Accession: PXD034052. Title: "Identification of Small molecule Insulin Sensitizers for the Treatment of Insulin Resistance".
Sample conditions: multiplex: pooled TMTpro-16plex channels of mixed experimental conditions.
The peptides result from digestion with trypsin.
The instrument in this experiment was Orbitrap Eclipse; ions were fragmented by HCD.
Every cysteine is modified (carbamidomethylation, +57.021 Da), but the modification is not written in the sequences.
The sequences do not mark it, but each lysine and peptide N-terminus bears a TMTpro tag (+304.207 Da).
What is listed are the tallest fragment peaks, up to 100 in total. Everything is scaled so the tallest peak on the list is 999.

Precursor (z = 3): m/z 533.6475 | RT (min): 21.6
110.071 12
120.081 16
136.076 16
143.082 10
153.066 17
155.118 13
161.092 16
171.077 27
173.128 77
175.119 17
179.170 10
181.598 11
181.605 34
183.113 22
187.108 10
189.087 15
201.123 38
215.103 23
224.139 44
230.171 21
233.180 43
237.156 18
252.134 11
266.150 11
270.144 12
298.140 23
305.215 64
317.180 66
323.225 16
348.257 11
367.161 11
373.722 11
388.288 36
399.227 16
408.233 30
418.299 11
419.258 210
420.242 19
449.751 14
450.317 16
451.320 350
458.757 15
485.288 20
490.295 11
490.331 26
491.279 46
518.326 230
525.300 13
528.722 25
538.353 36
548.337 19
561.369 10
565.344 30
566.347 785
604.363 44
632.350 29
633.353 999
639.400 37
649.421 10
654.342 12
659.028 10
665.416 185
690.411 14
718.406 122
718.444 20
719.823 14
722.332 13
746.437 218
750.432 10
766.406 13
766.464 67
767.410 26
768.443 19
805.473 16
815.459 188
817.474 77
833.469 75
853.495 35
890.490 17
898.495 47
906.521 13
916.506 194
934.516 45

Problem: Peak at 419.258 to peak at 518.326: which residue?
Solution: The spacing comes out at 99.068. That corresponds to valine (V), residue mass 99.068.

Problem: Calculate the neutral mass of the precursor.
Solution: The calculation (m/z − 1.00728) × 3 returns 1597.921 Da.

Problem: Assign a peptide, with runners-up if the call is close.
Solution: NVDLSTVDK (prob. 0.99)

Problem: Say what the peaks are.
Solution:
y1 451.320
y2 566.347
y3 665.416
y4 766.464
y5 853.495
b1 419.258
b2 518.326
b3 633.353
b4 746.437
b5 833.469
b6 934.516
y2-18 548.337
b5-18 815.459
b6-18 916.506
a2 490.331
a4 718.444
a5 805.473
a6 906.521
int. ST-28 161.092
int. ST-18 171.077
int. LS-28 173.128
int. LS-18 183.113
int. VD-28 187.108
int. ST 189.087
int. LS 201.123
int. VD 215.103
intact tag 305.215

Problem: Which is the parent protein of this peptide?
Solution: Dolichyl-diphosphooligosaccharide--protein glycosyltransferase subunit 2 (Rpn2, Q9DBG6), residues 377 to 385.

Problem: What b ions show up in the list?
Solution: b1, b2, b3, b4, b5 and b6.